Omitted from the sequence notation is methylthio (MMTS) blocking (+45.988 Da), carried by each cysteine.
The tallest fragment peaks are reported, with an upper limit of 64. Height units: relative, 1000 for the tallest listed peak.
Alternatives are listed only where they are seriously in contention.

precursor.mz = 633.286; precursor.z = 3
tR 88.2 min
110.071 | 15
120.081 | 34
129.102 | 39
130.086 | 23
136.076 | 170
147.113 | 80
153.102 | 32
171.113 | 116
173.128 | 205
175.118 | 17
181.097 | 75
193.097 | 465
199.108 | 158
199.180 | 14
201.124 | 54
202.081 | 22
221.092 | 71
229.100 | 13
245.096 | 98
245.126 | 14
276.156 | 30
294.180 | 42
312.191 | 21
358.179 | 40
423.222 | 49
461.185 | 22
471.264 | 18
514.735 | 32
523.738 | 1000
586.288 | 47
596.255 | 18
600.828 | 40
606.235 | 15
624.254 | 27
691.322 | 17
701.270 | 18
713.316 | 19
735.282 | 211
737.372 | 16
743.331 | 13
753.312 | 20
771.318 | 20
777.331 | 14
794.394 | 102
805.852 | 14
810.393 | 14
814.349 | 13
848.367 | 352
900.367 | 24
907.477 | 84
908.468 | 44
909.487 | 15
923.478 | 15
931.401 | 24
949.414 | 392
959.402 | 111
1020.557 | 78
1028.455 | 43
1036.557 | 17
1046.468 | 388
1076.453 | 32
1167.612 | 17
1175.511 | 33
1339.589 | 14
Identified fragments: a2 (173.128) | immonium Y (136.076) | y1 (147.113) | b2 (201.124) | y1-H2O (129.102) | immonium F (120.081) | y9 (1175.511) | y8 (1076.453) | y1-NH3 (130.086) | y11++ (713.316) | y5 (701.270) | immonium H (110.071) | y14++ (805.852) | y13++ (777.331) | y6 (814.349)
Candidate: SLSGGASYVDFLCHMHK
Confidence: good
Next best: none
Modified residues: only the fixed ones; Molecular formula: C82H124N22O24S3; Matched intensity: 14%; Bonds covered: 9 of 16; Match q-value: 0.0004; Protein: SEC24 homolog C, COPII coat complex component (Sec24c, A0A0G2K626); Protein's organism: Rattus norvegicus; Precursor neutral mass: 1896.836 Da
Further peaks fit a co-eluting peptide: GYPTICYFEK [z=2] - b2 (221.092) | y2 (276.156) | y3 (423.222) | y4 (586.288) | y5 (735.282) | y6 (848.367) | y7 (949.414) | y8 (1046.468)

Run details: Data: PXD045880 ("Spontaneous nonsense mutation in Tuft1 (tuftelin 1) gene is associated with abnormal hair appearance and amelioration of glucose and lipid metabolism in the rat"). The biological material was derived from Rattus norvegicus. Sample conditions: strain: BXH6 recombinant inbred; material: liver; genotype: wild type. Peptides were generated by digestion with trypsin. The mass spectrometer used was Orbitrap Exploris 480, with HCD as the fragmentation method.